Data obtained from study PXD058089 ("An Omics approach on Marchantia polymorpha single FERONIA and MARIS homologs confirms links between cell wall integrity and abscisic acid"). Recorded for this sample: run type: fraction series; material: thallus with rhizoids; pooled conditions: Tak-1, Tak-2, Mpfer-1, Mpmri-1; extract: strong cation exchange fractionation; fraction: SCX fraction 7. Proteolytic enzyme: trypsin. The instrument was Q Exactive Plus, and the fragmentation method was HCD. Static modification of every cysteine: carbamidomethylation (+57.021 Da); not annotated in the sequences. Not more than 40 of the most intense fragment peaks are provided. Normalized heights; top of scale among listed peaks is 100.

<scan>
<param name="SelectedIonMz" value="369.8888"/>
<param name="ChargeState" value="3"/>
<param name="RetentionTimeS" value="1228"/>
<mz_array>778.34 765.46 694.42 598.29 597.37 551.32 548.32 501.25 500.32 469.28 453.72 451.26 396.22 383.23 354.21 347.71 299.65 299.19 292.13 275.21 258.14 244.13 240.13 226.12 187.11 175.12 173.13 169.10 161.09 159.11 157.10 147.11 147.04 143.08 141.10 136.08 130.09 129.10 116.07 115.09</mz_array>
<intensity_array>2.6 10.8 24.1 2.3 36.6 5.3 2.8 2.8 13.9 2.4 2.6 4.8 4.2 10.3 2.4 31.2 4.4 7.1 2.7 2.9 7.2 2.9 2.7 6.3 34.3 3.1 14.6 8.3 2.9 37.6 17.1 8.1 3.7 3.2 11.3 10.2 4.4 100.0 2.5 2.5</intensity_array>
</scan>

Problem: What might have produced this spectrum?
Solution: GVSVAPPPQKK - firm, 99%

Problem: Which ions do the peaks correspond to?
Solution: 147.11 [y1], 275.21 [y2], 500.32 [y4], 597.37 [y5], 299.19 [y5++], 694.42 [y6], 347.71 [y6++], 765.46 [y7], 383.23 [y7++], 157.10 [b2], 244.13 [b3], 130.09 [y1-NH3], 226.12 [b3-H2O], 396.22 [b5-H2O], 129.10 [a2], 141.10 [int(AP-CO)], 159.11 [int(VS-CO)], 169.10 [int(AP)], 187.11 [int(VS)], 240.13 [int(SVA-H2O)], 258.14 [int(SVA)], 354.21 [int(PQK)], 451.26 [int(PPQK)], 548.32 [int(PPPQK)]